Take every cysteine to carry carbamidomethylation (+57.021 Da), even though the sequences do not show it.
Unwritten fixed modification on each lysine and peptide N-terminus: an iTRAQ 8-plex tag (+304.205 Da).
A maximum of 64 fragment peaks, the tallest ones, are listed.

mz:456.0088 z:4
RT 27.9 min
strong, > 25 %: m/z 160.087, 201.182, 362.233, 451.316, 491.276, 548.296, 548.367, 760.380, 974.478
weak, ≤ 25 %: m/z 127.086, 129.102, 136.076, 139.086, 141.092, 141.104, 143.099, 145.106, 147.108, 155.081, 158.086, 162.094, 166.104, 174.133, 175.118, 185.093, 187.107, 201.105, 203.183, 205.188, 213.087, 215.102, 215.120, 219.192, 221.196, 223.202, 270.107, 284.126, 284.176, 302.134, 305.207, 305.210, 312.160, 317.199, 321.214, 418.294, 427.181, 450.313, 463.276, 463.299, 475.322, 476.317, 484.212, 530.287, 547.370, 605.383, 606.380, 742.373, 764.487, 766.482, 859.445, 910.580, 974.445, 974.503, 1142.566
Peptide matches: {"GEGPDVDVSLPK": 0.99}
Modifications: only the fixed ones
Monoisotopic mass: 1820.0141 Da
Precursor mass error: -4.4 ppm
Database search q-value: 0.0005
Protein: AHNAK nucleoprotein (Ahnak, E9Q616)
Organism: Mus musculus
Residues the ladder does not order: P4-D5, V8-L10
Marked peaks:
451.316: y1
548.367: y2
362.233: b1
491.276: b2
548.296: b3
760.380: b5
859.445: b6
974.478: b7
530.287: b3-H2O
742.373: b5-H2O
1142.566: b9-H2O
463.276: a2
127.086: int GP-CO
155.081: int GP
185.093: int PD-CO
187.107: int VS
213.087: int PD
215.102: int DV
270.107: int GPD
302.134: int DVS
427.181: int PDVD
305.210: intact tag

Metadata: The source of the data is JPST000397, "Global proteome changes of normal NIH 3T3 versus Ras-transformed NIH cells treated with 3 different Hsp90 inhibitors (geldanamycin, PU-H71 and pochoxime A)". Source organism: Mus musculus. Recorded for this sample: material: cultured fibroblast cells; time: 24 h treatment; medium: DMEM with 10% fetal bovine serum; mixed in run: normal NIH-3T3 and Ras-transformed NIH-3T3 cells treated with vehicle (DMSO), geldanamycin, PU-H71 or pochoxime A. Digestion of the proteins employed trypsin. MS used: TripleTOF 5600.